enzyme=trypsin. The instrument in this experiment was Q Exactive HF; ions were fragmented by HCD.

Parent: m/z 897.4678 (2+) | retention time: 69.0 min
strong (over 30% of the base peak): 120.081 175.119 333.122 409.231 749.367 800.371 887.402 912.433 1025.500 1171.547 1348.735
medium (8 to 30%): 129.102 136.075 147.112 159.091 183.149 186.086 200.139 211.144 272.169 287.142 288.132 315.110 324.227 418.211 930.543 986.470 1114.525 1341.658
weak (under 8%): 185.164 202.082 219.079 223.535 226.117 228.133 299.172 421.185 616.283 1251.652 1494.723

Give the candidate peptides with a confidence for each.
MSNIPLLLYPQDHPR
Match confidence: almost certain

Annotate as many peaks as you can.
y11 1348.735 | b3 333.122 | y3 409.231 | y6 749.367 | y8 1025.500 | y7 912.433 | y1 175.119 | b3-H2O 315.110 | int IP 211.144 | int NI-CO 200.139 | immonium Y 136.075 | int IPL 324.227 | y2 272.169 | int IP-CO 183.149 | b2 219.079 | int NI 228.133 | int PQ 226.117 | int SN 202.082

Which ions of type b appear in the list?
b2 and b3.